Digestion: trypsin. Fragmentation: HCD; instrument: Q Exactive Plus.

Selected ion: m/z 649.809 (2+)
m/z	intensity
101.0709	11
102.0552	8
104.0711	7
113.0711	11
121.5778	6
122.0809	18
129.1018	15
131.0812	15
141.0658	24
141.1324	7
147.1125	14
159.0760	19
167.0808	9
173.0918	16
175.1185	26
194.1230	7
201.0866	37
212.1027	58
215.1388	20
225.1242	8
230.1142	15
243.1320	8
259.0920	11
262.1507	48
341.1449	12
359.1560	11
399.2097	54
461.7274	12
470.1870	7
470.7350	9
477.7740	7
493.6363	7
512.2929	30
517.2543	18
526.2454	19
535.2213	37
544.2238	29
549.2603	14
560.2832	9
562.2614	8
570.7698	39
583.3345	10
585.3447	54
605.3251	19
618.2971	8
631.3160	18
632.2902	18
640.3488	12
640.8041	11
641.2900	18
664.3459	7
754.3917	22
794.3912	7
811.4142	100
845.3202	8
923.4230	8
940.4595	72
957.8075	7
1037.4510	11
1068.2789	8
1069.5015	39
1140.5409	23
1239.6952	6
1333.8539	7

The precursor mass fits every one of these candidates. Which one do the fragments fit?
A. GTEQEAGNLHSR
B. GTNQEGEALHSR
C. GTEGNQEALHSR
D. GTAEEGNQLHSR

Answer D: GTAEEGNQLHSR. How many b and y ions match? 9 for A, 9 for B, 9 for C and 16 for D.

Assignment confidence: 99%
Assigned peaks:
175.1185	y1 +R
262.1507	y2 +S
399.2097	y3 +H
512.2929	y4 +L
640.3488	y5 +Q
754.3917	y6 +N
811.4142	y7 +G
940.4595	y8 +E
470.7350	y8^2
1069.5015	y9 +E
1140.5409	y10 +A
570.7698	y10^2
159.0760	b2 +GT
230.1142	b3 +A
359.1560	b4 +E
1037.4510	b10
794.3912	y7-17
923.4230	y8-17
461.7274	y8-18^2
526.2454	y9-18^2
562.2614	y10-17^2
141.0658	b2-18
212.1027	b3-18
341.1449	b4-18
470.1870	b5-18
131.0812	a2
640.8041	parent-18^2
641.2900	parent-17^2
173.0918	internal-TA
201.0866	internal-AE
259.0920	internal-EE
101.0709	Q immonium
102.0552	E immonium